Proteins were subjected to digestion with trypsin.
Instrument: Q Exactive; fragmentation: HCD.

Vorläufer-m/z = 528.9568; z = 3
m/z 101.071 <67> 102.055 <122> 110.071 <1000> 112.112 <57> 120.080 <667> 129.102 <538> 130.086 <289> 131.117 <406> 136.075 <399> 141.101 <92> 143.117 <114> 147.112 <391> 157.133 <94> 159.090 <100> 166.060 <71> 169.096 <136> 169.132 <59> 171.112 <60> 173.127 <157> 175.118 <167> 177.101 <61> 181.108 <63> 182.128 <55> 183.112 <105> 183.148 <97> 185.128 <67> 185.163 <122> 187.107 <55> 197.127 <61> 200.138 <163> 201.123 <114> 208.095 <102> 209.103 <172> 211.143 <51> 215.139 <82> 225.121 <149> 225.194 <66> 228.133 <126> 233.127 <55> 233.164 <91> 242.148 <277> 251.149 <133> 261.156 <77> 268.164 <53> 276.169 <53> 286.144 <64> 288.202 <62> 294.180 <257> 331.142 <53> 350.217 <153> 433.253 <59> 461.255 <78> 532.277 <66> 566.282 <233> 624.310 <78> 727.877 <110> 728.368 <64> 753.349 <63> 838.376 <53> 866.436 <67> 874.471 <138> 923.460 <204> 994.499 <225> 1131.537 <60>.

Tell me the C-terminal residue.
Lysine, written K.

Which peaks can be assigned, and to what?
ion	m/z
imm(Q)	101.071
imm(E)	102.055
imm(H)	110.071
imm(F)	120.080
y1-H2O	129.102
y1-NH3	130.086
int GL-CO	143.117
y1	147.112
int GL	171.112
int HA-CO	181.108
int QV-CO	200.138
int HA	209.103
b2-NH3	225.121
int QV	228.133
int IF-CO	233.164
b2	242.148
int IH	251.149
int IF	261.156
y2-H2O	276.169
y2	294.180
int C[Carbamidomethyl]GI	331.142
int VIH	350.217
y10^2+	566.282
y5	624.310
y13-NH3^2+	727.877
y6	753.349
y7	866.436
y8	923.460
y9	994.499

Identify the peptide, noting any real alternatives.
LQVIHAGLEC[Carbamidomethyl]GIFK
Match confidence: 99%